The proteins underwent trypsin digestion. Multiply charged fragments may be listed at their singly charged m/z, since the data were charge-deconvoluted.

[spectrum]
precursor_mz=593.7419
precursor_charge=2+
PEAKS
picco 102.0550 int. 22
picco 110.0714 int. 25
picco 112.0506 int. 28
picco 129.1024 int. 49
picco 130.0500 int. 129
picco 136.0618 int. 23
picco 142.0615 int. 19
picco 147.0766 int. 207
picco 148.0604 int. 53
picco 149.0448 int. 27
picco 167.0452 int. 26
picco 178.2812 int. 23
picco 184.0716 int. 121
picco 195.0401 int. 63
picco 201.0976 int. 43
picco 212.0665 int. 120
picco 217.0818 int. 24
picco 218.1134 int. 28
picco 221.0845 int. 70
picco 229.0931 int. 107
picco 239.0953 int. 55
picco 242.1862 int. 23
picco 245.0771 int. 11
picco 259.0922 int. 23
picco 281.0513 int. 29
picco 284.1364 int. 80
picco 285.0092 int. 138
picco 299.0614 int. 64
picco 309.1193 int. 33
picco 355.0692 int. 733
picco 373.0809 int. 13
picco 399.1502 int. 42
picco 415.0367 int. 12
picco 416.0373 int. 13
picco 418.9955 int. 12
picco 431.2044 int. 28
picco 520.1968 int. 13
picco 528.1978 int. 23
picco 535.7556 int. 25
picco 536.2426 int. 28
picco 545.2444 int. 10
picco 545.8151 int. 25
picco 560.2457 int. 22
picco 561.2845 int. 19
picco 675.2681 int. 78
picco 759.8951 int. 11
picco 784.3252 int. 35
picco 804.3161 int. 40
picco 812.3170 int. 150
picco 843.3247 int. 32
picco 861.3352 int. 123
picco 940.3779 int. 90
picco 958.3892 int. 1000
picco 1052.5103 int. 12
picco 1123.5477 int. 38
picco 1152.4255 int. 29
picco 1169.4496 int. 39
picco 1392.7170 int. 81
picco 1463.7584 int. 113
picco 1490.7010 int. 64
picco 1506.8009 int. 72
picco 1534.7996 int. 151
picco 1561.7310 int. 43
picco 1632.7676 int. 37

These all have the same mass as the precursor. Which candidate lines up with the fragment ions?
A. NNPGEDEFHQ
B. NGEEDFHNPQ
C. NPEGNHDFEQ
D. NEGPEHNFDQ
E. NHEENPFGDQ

A
In terms of matched b and y ions, the counts are 9 for A, 1 for B, 2 for C, 1 for D and 1 for E.

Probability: 99%
Fragment matches:
- imm. E, 102.06
- imm. H, 110.07
- y(1)-NH3, 130.05
- y(1), 147.08
- a(2), 201.10
- b(2)-NH3, 212.07
- ED-CO internal, 217.08
- b(2), 229.09
- ED internal, 245.08
- y(2), 284.14
- b(3)-NH3, 309.12
- PGED internal, 399.15
- y(3), 431.20
- PGEDE internal, 528.20
- y(4), 560.25
- y(5), 675.27
- y(6), 804.32
- y(7)-H2O, 843.32
- y(7), 861.34
- y(8)-H2O, 940.38
- y(8), 958.39